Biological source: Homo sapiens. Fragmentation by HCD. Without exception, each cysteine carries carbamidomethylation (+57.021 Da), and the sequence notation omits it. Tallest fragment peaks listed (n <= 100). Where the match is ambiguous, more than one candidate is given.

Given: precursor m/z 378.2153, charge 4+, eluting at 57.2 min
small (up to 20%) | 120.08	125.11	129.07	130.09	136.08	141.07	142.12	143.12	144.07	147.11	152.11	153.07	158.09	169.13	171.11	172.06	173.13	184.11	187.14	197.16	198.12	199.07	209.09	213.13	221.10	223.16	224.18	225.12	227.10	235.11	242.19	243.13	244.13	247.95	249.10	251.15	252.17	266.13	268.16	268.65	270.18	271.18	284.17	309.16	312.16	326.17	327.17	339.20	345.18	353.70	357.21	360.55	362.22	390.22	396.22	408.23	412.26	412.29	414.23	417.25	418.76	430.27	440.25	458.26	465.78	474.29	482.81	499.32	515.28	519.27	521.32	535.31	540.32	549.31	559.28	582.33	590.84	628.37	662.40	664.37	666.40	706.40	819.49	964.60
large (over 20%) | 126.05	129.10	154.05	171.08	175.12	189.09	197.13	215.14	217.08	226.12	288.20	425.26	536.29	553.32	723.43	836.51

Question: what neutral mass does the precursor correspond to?
From (m/z − 1.00728) × 4 we get 1508.832 Da.

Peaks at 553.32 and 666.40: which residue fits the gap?
Gap 113.08: leucine or isoleucine (L/I), residue mass 113.08.

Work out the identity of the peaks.
* 143.12 = int LG-CO
* 158.09 = y1-NH3
* 171.11 = int LG
* 175.12 = y1
* 187.14 = int LT-CO
* 189.09 = a2
* 197.13 = int LT-H2O
* 199.07 = b2-H2O
* 213.13 = y3 2+
* 215.14 = int LT
* 217.08 = b2
* 223.16 = int HL-CO
* 225.12 = int EL-H2O
* 242.19 = int KL
* 243.13 = int EL
* 244.13 = int DK
* 251.15 = int HL
* 266.13 = int QH
* 268.65 = y4-NH3 2+
* 271.18 = y2-NH3
* 288.20 = y2
* 312.16 = b3-H2O
* 327.17 = int TDK-H2O
* 345.18 = int TDK
* 353.70 = y6-NH3 2+
* 357.21 = int DKL
* 360.55 = y9 3+
* 362.22 = y6 2+
* 408.23 = y3-NH3
* 412.26 = int LGLQ
* 412.29 = int KLGL
* 414.23 = int DKLG
* 418.76 = y7 2+
* 425.26 = y3
* 458.26 = int LTDK
* 474.29 = y8-NH3 2+
* 482.81 = y8 2+
* 535.31 = y4-H2O
* 536.29 = y4-NH3
* 540.32 = y9 2+
* 553.32 = y4
* 582.33 = y10-NH3 2+
* 590.84 = y10 2+
* 666.40 = y5
* 706.40 = y6-NH3
* 723.43 = y6
* 819.49 = y7-NH3
* 836.51 = y7
* 964.60 = y8

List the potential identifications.
SELTDKLGLQHLR
Certainty: 0.99
Not ruled out: n/a

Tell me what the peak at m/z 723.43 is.
The signal at m/z 723.43 corresponds to y6, namely the last 6 residues (GLQHLR), charge 1+.

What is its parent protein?
ADP-ribosylation factor 5 (ARF5, P84085), residues 137 to 149.

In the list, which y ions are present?
y1, y2, y3, y4, y5, y6, y7, y8, y9 and y10.